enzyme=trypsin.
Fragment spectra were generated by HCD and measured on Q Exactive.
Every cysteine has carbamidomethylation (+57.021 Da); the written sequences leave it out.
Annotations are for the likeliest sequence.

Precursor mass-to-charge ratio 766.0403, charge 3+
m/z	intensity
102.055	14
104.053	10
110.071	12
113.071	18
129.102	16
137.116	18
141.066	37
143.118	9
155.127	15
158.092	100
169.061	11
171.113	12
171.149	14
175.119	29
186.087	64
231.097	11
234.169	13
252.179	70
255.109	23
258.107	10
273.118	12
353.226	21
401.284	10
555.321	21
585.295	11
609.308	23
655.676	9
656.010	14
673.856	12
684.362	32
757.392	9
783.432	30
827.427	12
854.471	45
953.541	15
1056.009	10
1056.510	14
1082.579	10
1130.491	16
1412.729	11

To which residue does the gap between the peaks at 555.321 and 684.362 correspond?
The observed gap, 129.041, agrees with the residue mass of glutamate (E), 129.043.

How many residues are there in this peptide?
Its length is 22 residues.

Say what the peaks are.
  155.127 y1
  252.179 y2
  353.226 y3
  555.321 y5
  684.362 y6
  783.432 y7
  854.471 y8
  953.541 y9
  1082.579 y10
  1412.729 y14
  1056.009 y20^2
  186.087 b2
  273.118 b3
  137.116 y1-H2O
  234.169 y2-H2O
  169.061 b2-NH3
  255.109 b3-H2O
  158.092 a2
  143.118 internal-VA-CO
  171.113 internal-VA
  231.097 internal-TE
  102.055 imm. E
  104.053 imm. M
  110.071 imm. H
  1056.510 y20^2 M+1

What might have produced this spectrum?
1. NASMNTQHGTATEVAVETTTPK(+8.01)	very strong, 99%